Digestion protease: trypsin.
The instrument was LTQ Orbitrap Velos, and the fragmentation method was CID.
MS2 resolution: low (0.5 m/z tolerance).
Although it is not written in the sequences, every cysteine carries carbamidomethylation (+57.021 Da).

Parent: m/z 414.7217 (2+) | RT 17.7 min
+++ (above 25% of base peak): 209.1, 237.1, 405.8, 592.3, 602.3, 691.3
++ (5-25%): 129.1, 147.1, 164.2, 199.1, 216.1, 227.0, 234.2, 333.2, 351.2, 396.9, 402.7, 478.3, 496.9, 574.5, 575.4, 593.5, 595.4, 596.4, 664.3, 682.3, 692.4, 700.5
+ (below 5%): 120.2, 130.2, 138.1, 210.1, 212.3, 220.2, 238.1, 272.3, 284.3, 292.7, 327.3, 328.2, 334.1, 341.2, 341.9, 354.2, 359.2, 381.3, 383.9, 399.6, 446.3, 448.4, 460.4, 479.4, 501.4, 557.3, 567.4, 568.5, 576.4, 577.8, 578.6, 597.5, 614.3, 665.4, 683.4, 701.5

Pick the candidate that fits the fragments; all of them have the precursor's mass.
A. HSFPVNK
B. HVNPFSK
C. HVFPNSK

B fits best.

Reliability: 0.99
Assignments: y1-H2O at 129.1 | y1 at 147.1 | a2 at 209.1 | y2-H2O at 216.1 | y2 at 234.2 | b2 at 237.1 | b3-H2O at 333.2 | b3 at 351.2 | y3 at 381.3 | prec-H2O++ at 405.8 | y4 at 478.3 | y4 isotope at 479.4 | y5 at 592.3 | y5 isotope at 593.5 | b5 at 595.4 | b5 isotope at 596.4 | b6-H2O at 664.3 | b6 at 682.3 | b6 isotope at 683.4 | y6 at 691.3 | y6 isotope at 692.4